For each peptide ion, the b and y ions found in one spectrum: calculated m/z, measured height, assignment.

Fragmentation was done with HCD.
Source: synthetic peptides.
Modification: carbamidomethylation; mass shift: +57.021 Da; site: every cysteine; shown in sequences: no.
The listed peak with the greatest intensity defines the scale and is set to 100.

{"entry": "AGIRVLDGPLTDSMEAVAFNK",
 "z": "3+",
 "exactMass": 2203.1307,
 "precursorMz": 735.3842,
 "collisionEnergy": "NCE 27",
 "mz_array": [147.113,242.150,261.156,408.224,440.256,479.261,547.322,578.330,610.404,648.351,649.367,713.872,725.430,778.393,778.409,782.452,909.450,992.589,1111.509],
 "intensity_array": [44,24,57,39,67,85,37,68,23,28,96,21,70,88,88,100,49,61,54],
 "ion": ["y1","b3","y2","y3","b9 2+","y4","b11 2+","y5","b6","b13 2+","y6","b14 2+","b7","b15 2+","y7","b8","y8","b10","y10"]}

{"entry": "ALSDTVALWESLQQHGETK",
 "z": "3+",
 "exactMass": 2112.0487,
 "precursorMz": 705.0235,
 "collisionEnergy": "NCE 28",
 "mz_array": [147.113,185.128,248.160,272.160,387.187,434.225,514.262,571.283,587.304,671.823,699.342,728.365,763.884,813.418,827.401,863.942,921.455,940.485,964.971,1027.517,1156.559,1342.639,1455.723,1526.760],
 "intensity_array": [9,39,6,7,6,5,3,8,11,10,23,17,34,24,6,10,15,6,100,15,15,14,5,6],
 "ion": ["y1","b2","y2","b3","b4","y4","y9 2+","y5","b6","y11 2+","y6","y12 2+","y13 2+","y14 2+","y7","y15 2+","y16 2+","y8","y17 2+","y9","y10","y11","y12","y13"]}

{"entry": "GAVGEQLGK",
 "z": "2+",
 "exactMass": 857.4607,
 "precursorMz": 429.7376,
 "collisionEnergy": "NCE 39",
 "mz_array": [129.066,147.113,204.134,228.134,317.218,401.227,414.198,445.277,574.320,631.341,730.409],
 "intensity_array": [37,40,74,6,63,3,10,15,10,100,12],
 "ion": ["b2","y1","y2","b3","y3","y8 2+","b5","y4","y5","y6","y7"]}

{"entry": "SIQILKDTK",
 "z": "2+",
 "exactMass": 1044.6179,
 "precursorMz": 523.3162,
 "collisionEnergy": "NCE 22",
 "mz_array": [147.113,201.123,248.160,329.182,363.187,423.258,442.266,479.800,491.282,555.350,604.366,683.445,717.451,798.472,845.509,899.520],
 "intensity_array": [5,13,100,15,5,35,8,3,7,5,11,1,15,78,18,3],
 "ion": ["y1","b2","y2","b3","y3","y7 2+","b4","y8 2+","y4","b5","y5","b6","y6","b7","y7","b8"]}

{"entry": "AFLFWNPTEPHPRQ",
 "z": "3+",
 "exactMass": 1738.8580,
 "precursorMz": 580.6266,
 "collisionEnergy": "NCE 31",
 "mz_array": [219.113,269.148,303.178,317.675,332.197,382.196,400.230,432.720,479.265,481.246,537.289,538.268,631.307,634.342,665.345,704.841,719.351,761.383,763.385,864.432,961.485,1075.528,1261.607],
 "intensity_array": [99,2,1,16,42,2,42,6,4,99,5,36,22,95,1,20,1,11,19,15,100,21,4],
 "ion": ["b2","y4 2+","y2","y5 2+","b3","y6 2+","y3","y7 2+","b4","y8 2+","y4","y9 2+","y10 2+","y5","b5","y11 2+","b12 2+","y12 2+","y6","y7","y8","y9","y10"]}

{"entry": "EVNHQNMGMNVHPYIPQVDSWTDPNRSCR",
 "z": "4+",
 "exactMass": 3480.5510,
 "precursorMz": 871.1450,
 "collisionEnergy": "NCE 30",
 "mz_array": [175.119,229.118,343.161,395.193,422.182,480.220,573.262,578.237,596.270,608.279,639.786,692.326,696.301,697.299,722.322,743.348,789.378,810.863,814.385,826.359,859.389,910.384,915.931,958.767,995.457,997.463,1045.989,1114.519,1155.467,1254.535,1278.564,1391.594],
 "intensity_array": [11,6,4,97,3,8,6,4,2,7,37,4,7,3,6,6,61,3,11,3,63,6,8,5,4,14,100,12,10,13,8,4],
 "ion": ["y1","b2","b3","y6 2+","y3","b4","y14 3+","b10 2+","y9 2+","b5","y10 2+","y5","b12 2+","y11 2+","b6","y18 3+","y6","y13 2+","y20 3+","b14 2+","y14 2+","b8","y15 2+","y24 3+","b17 2+","y16 2+","y17 2+","y18 2+","b10","b11","y10","b12"]}

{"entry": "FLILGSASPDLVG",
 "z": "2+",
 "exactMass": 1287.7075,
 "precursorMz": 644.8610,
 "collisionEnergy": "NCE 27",
 "mz_array": [175.108,261.160,288.192,374.244,487.328,500.271,544.349,587.304,631.381,702.419,789.451,802.394,915.478,1001.530,1028.562,1114.614],
 "intensity_array": [73,57,3,52,16,23,6,10,9,18,49,6,4,100,2,76],
 "ion": ["y2","b2","y3","b3","b4","y5","b5","y6","b6","b7","b8","y9","y10","b10","y11","b11"]}

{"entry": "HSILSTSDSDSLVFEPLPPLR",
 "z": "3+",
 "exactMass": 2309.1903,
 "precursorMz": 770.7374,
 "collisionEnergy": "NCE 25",
 "mz_array": [175.119,241.658,346.726,385.256,411.248,451.266,464.722,482.309,522.236,538.298,565.752,595.393,622.294,639.346,671.828,692.445,745.362,809.883,821.488,841.405,968.556,1043.464,1067.625,1130.496,1243.580,1342.649,1489.717,1618.760],
 "intensity_array": [4,8,19,1,2,9,2,42,2,4,17,2,17,2,30,100,6,6,27,5,73,6,21,19,29,29,2,8],
 "ion": ["y1","y4 2+","y6 2+","y3","y7 2+","b4","b9 2+","y4","b10 2+","b5","b11 2+","y5","b12 2+","b6","b13 2+","y6","b14 2+","b15 2+","y7","b8","y8","b10","y9","b11","b12","b13","b14","b15"]}

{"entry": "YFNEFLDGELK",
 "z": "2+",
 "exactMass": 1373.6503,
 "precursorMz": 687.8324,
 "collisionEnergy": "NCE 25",
 "mz_array": [147.113,260.197,311.139,389.239,425.182,446.261,532.767,554.225,561.288,606.301,674.372,701.293,814.377,821.440,929.404,950.483,986.425,1064.526,1115.468,1211.594,1228.552],
 "intensity_array": [11,14,42,1,17,19,5,14,25,8,39,5,3,49,2,28,1,100,2,14,1],
 "ion": ["y1","y2","b2","y3","b3","y4","y9 2+","b4","y5","y10 2+","y6","b5","b6","y7","b7","y8","b8","y9","b9","y10","b10"]}

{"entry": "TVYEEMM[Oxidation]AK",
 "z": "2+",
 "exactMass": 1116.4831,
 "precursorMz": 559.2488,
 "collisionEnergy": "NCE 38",
 "mz_array": [147.113,201.123,218.150,365.185,496.226,625.268,754.311,917.374],
 "intensity_array": [67,100,39,61,55,51,43,49],
 "ion": ["y1","b2","y2","y3","y4","y5","y6","y7"]}

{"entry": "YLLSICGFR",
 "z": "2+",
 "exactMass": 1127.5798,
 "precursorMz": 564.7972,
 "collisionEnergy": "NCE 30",
 "mz_array": [175.119,277.155,326.665,370.181,379.209,390.239,426.723,477.271,539.240,652.324,739.356,852.440,965.524],
 "intensity_array": [4,40,3,1,5,3,2,2,19,22,62,100,9],
 "ion": ["y1","b2","y5 2+","y6 2+","y3","b3","y7 2+","b4","y4","y5","y6","y7","y8"]}

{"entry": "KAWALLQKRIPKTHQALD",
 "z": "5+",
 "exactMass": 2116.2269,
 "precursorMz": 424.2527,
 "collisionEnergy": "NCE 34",
 "mz_array": [134.045,200.139,247.129,386.219,457.256,516.639,548.343,554.333,558.010,570.340,624.376,653.411,683.424,836.512],
 "intensity_array": [100,9,9,4,28,1,2,3,11,16,4,1,2,5],
 "ion": ["y1","b2","y2","b3","b4","y13 3+","b9 2+","y14 3+","b14 3+","b5","b16 3+","b11 2+","b6","b14 2+"]}

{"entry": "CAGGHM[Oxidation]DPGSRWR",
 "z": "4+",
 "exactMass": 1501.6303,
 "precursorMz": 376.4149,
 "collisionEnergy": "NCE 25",
 "mz_array": [175.119,232.075,242.092,253.473,315.610,331.180,373.123,379.706,386.514,405.521,424.528,437.220,448.207,483.177,510.738,607.778,758.406],
 "intensity_array": [1,2,1,1,1,1,3,100,2,2,10,2,5,1,4,1,1],
 "ion": ["y1","b2","b5 2+","y6 3+","b6 2+","y5 2+","b7 2+","y6 2+","y9 3+","y10 3+","y11 3+","y7 2+","y12 3+","b5","y8 2+","y10 2+","y6"]}